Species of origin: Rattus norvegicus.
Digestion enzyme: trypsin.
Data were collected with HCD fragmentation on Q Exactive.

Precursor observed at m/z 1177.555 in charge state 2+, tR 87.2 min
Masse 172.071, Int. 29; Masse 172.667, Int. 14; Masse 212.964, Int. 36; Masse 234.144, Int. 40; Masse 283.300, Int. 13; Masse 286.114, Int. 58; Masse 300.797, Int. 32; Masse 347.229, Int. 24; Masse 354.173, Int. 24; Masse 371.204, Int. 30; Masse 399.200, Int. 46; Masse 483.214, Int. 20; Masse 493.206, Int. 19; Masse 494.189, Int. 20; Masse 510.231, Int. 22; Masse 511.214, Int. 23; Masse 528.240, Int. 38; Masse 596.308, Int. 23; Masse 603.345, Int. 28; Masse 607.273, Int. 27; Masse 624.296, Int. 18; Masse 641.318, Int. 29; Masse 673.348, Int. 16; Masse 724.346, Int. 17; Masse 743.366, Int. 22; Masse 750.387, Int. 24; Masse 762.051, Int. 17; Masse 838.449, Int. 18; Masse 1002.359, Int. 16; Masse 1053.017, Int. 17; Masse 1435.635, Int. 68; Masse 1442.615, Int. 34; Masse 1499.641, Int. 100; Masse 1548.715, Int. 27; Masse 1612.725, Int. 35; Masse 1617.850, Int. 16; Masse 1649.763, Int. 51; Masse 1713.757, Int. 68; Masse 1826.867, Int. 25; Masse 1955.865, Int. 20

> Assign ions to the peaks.
234.14: y2 +SK
347.23: y3 +L
603.35: y5 +QQ
750.39: y6 +M(+15.99)
1442.62: y12
1499.64: y13 +G
1612.73: y14 +L
1713.76: y15 +T
1826.87: y16 +I
172.07: b2 +GN
286.11: b3 +N
399.20: b4 +I
528.24: b5 +E
641.32: b6 +I
1435.64: y13-CH4SO
510.23: b5-H2O
511.21: b5-NH3
624.30: b6-NH3
371.20: a4

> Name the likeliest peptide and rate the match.
GNNIEITLGSDM(+15.99)TNQM(+15.99)QQLSK
Confidence: 99%

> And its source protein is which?
Alpha-aminoadipic semialdehyde synthase, mitochondrial (Aass, A2VCW9), residues 502 to 522 (other genes whose proteins hold it: 1).

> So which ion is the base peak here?
You are looking at y13 at m/z 1499.641, which corresponds to the last 13 residues (GSDMTNQMQQLSK), charge 1+.

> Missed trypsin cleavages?
Missed cleavages: none.